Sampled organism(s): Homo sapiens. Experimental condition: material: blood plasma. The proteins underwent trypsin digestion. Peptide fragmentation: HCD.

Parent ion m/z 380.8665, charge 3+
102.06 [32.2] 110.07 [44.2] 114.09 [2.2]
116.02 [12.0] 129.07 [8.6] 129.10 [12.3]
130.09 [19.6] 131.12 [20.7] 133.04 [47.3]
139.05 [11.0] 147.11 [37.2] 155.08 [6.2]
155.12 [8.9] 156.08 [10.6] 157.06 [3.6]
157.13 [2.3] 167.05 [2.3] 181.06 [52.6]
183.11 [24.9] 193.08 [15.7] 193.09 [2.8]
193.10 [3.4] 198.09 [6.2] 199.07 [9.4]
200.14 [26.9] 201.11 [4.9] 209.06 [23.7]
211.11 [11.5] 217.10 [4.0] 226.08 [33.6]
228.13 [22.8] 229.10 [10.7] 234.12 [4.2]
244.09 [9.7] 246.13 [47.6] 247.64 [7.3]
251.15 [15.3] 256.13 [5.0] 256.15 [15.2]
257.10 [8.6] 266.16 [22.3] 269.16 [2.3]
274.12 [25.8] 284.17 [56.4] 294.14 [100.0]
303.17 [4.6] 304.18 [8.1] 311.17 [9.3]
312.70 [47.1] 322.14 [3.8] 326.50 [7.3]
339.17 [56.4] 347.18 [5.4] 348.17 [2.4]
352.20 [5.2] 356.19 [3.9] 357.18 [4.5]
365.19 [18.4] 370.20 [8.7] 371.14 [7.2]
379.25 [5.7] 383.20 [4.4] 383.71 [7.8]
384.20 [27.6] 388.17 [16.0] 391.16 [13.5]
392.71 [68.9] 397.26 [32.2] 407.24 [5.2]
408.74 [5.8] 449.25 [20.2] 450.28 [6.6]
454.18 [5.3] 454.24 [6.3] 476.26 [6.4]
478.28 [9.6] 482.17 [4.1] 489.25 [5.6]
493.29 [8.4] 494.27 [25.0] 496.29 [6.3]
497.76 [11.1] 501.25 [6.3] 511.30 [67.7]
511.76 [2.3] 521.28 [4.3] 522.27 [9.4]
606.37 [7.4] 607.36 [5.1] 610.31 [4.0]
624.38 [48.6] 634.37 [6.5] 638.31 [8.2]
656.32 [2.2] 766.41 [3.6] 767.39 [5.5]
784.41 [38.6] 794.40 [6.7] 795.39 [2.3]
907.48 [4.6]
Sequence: ENLC(cam)LNLHK 99%
PTMs: carbamidomethylation on C4
Bond coverage: 7 of 8
Neutral mass: 1139.578 Da
Order taken from the database: E1-N2
Fragment matches:
m/z 392.71: y6++
m/z 511.30: y4
m/z 284.17: y2
m/z 339.17: b3-H2O
m/z 624.38: y5
m/z 246.13: internal LC(cam)-CO
m/z 133.04: immonium C(cam)
m/z 312.70: y5++
m/z 110.07: immonium H
m/z 784.41: y6
m/z 147.11: y1
m/z 226.08: b2-H2O
m/z 102.06: a1
m/z 397.26: y3
m/z 384.20: y6-NH3++
m/z 200.14: internal NL-CO
m/z 274.12: internal LC(cam)
m/z 494.27: y4-NH3
m/z 228.13: internal NL
m/z 266.16: y2-H2O
m/z 449.25: y7++
m/z 130.09: y1-NH3
m/z 365.19: internal NLH
m/z 388.17: internal NLC(cam)
m/z 251.15: internal LH
m/z 256.15: y4++
m/z 129.10: y1-H2O
m/z 497.76: y8-NH3++
m/z 244.09: b2
m/z 478.28: internal LNLH
m/z 493.29: y4-H2O
m/z 304.18: y5-NH3++
m/z 247.64: y4-NH3++
m/z 501.25: internal NLC(cam)L
m/z 379.25: y3-H2O
m/z 767.39: y6-NH3
m/z 607.36: y5-NH3
m/z 357.18: b3